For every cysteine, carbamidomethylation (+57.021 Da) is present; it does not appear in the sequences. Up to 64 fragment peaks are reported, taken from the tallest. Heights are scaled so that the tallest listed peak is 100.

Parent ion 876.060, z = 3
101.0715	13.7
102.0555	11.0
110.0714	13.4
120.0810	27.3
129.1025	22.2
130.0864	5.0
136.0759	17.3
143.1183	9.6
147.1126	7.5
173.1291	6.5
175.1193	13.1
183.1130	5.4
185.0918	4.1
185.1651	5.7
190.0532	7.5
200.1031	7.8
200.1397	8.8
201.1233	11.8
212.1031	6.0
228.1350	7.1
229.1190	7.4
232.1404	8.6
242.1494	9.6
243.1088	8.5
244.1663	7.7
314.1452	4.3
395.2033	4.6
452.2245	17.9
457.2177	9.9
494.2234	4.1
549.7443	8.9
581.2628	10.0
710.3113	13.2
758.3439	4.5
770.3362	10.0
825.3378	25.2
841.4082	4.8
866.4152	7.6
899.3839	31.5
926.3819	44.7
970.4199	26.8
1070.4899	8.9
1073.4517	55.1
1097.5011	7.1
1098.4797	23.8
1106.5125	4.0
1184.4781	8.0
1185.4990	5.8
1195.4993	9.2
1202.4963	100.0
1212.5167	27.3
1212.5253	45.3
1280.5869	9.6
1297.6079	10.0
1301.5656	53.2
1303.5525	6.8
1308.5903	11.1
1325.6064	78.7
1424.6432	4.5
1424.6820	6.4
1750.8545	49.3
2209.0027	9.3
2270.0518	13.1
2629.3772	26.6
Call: ARDNPSEEAQNLVEFTDEEGYGR [0.99]
Mods: none
Formula: C109H164N32O44
Calculated monoisotopic mass: 2625.1579 Da
Intensity explained: 73%
Bond coverage: 17 of 22
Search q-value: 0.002
Marked peaks:
| m/z | ion |
|---|---|
| 101.0715 | imm(Q) |
| 102.0555 | imm(E) |
| 120.0810 | imm(F) |
| 136.0759 | imm(Y) |
| 175.1193 | y1 |
| 185.0918 | PS internal |
| 200.1031 | AQ internal |
| 200.1397 | NL-CO internal |
| 201.1233 | VE-CO internal |
| 212.1031 | NP internal |
| 228.1350 | NL internal |
| 229.1190 | VE internal |
| 232.1404 | y2 |
| 243.1088 | QN internal |
| 314.1452 | AQN internal |
| 395.2033 | y3 |
| 452.2245 | y4 |
| 457.2177 | b4 |
| 549.7443 | b10^2 |
| 581.2628 | y5 |
| 710.3113 | y6 |
| 770.3362 | b7 |
| 825.3378 | y7 |
| 899.3839 | b8 |
| 926.3819 | y8 |
| 970.4199 | b9 |
| 1070.4899 | a10 |
| 1073.4517 | y9 |
| 1098.4797 | b10 |
| 1184.4781 | y10-H2O |
| 1195.4993 | b11-NH3 |
| 1202.4963 | y10 |
| 1212.5253 | b11 |
| 1297.6079 | a12 |
| 1301.5656 | y11 |
| 1308.5903 | b12-NH3 |
| 1325.6064 | b12 |
| 1424.6820 | b13 |

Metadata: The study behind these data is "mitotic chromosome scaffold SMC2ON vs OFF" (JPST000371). Sample from Gallus gallus. Sample conditions: material: mitotic chromosome scaffold; silac mix: SMC2 on versus SMC2 off. The peptides result from digestion with trypsin. Spectra were acquired on LTQ Orbitrap Velos.